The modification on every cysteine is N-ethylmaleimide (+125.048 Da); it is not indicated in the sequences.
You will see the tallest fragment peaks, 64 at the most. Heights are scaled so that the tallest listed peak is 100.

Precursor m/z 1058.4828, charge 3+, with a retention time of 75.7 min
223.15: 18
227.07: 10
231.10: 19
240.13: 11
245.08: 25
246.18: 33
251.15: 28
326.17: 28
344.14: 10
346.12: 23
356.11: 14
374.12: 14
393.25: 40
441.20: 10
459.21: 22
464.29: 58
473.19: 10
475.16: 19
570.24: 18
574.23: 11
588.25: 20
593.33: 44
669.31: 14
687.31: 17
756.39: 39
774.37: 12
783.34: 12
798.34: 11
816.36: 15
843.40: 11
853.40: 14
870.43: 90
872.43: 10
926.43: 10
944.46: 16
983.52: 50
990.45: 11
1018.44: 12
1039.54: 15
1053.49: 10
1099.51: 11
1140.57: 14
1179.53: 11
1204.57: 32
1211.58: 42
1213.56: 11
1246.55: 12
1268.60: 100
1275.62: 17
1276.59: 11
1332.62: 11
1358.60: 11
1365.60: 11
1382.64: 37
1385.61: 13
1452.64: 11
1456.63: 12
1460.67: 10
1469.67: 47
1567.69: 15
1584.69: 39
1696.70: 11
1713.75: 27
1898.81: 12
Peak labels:
227.07: internal ED-18
231.10: internal TE
245.08: internal ED
246.18: y2
326.17: b3-18
344.14: internal DEV
346.12: internal TED
356.11: internal EDE-18
374.12: internal EDE
393.25: y3
441.20: b4-18
459.21: b4
464.29: y4
473.19: internal EDEV
475.16: internal TEDE
570.24: b5-18
588.25: b5
593.33: y5
669.31: b6-18
687.31: b6
756.39: y6
798.34: b7-18
816.36: b7
853.40: y7-17
870.43: y7
926.43: b8-18
944.46: b8
983.52: y8
1039.54: b9-18
1179.53: y20^2+
1204.57: b10
1211.58: y9
1268.60: y10
1275.62: b11
1332.62: b12
1365.60: y11-17
1382.64: y11
1452.64: y12-17
1460.67: b13
1469.67: y12
1567.69: y13-17
1584.69: y13
1696.70: y14-17
1713.75: y14
1898.81: y16
Best hit: LTEDEVEKLM(+15.99)AGQEDSNGCINYEAFVK, confident
Modified residues: oxidation on M10 | Formula: C135H209N33O51S2 | Theoretical neutral mass: 3172.4217 Da | Precursor error: +1.5 ppm | Bonds covered: 21 of 26 | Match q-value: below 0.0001 | Source protein: Myosin light chain 3 (Myl3, P16409) | Position in protein: 169-195 | Neutral mass: 3172.427 Da

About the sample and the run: Sample species: Rattus norvegicus. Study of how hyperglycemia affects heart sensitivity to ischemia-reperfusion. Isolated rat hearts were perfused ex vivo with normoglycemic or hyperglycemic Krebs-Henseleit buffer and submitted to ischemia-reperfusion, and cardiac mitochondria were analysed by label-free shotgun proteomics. Cleavage enzyme: trypsin. Data were collected on Q Exactive HF.